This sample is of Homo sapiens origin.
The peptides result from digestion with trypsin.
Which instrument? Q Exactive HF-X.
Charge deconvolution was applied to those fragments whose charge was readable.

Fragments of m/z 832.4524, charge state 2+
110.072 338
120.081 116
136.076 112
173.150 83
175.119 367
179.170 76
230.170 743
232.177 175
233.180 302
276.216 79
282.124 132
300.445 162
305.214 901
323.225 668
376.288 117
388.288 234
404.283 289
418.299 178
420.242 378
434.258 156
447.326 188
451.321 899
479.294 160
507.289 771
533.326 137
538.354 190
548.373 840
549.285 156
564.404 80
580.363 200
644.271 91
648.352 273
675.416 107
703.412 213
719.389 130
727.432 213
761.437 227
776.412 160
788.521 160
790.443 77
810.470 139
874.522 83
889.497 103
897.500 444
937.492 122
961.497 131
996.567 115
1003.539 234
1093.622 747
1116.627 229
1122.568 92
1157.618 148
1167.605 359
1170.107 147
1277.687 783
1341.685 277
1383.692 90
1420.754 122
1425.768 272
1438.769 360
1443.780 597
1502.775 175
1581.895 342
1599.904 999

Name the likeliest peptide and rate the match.
(tmtpro)-W(ox)PVSM(ox)FEK(tmtpro) (prob. 90%)

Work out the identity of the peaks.
451.321 [y1+], 580.363 [y2+], 727.432 [y3+], 961.497 [y5+], 1157.618 [y7+], 507.289 [b1+], 703.412 [b3+], 790.443 [b4+], 810.470 [y4-CH4SO+], 897.500 [y5-CH4SO+], 996.567 [y6-CH4SO+], 1093.622 [y7-CH4SO+], 479.294 [a1+], 675.416 [a3+], 120.081 [imm. F], 305.214 [intact tag]

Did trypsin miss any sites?
Count: 0.

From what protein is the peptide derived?
Glycogen phosphorylase, brain form (PYGB, P11216), residues 388 to 395.